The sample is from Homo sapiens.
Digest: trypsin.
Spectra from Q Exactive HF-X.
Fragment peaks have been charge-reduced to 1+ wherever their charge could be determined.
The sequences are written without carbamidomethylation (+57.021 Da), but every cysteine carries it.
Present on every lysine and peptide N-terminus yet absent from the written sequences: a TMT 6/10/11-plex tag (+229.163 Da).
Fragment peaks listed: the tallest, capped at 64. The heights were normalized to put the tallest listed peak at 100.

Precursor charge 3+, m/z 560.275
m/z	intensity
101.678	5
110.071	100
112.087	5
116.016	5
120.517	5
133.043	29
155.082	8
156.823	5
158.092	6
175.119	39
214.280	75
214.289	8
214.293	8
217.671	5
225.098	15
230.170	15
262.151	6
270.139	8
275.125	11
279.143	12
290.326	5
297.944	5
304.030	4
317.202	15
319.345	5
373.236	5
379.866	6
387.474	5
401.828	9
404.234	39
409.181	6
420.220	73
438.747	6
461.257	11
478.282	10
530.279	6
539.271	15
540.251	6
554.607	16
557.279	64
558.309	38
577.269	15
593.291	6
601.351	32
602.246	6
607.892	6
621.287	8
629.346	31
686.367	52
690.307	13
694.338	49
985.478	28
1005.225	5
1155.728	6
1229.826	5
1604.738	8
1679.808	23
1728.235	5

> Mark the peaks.
immonium H = 110.071; immonium R-NH3 = 112.087; internal PG = 155.082; y1-NH3 = 158.092; y1 = 175.119; internal HS = 225.098; whole tag = 230.170; y2 = 262.151; y5-H2O^2+ = 270.139; internal HH = 275.125; y5^2+ = 279.143; b1 = 317.202; b2 = 404.234; y4 = 420.220; y5-H2O = 539.271; y5-NH3 = 540.251; y5 = 557.279; b4 = 558.309; a5 = 601.351; b5 = 629.346; b6 = 686.367; y6 = 694.338; b9 = 985.478

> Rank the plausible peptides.
SSPGAGPSDHHSASR [99%]